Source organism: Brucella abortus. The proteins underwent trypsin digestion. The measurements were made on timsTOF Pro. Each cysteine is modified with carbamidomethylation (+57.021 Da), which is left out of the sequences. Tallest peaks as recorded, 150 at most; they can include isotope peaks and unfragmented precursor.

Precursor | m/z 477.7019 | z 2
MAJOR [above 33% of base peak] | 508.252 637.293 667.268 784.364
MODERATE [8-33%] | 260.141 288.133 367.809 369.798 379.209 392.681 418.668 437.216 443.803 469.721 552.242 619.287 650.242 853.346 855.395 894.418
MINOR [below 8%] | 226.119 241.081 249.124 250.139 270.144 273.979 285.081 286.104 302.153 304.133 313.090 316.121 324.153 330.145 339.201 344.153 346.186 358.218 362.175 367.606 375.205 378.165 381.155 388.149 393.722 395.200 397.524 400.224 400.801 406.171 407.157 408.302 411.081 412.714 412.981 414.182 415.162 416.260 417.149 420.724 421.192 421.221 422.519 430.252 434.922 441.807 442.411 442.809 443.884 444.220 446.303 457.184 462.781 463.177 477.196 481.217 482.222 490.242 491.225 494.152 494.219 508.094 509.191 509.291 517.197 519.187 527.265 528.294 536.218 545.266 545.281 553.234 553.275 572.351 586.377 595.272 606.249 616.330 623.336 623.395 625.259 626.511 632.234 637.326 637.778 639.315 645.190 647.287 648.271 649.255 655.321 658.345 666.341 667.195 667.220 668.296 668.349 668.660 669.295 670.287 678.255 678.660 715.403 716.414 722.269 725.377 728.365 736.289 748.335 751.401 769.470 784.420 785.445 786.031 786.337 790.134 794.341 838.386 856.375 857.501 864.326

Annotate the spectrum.
260.141 -> a(2), 288.133 -> b(2), 418.668 -> y(6)-NH3++, 437.216 -> y(3), 552.242 -> y(4), 649.255 -> y(5)-H2O, 650.242 -> y(5)-NH3, 667.268 -> y(5), 853.346 -> y(6)

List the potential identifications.
TWDDFDR
ID confidence: probable, 95%

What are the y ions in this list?
y3, y4, y5 and y6.

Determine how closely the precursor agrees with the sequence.
The computed m/z is 477.7012; the error is therefore +1.4 ppm.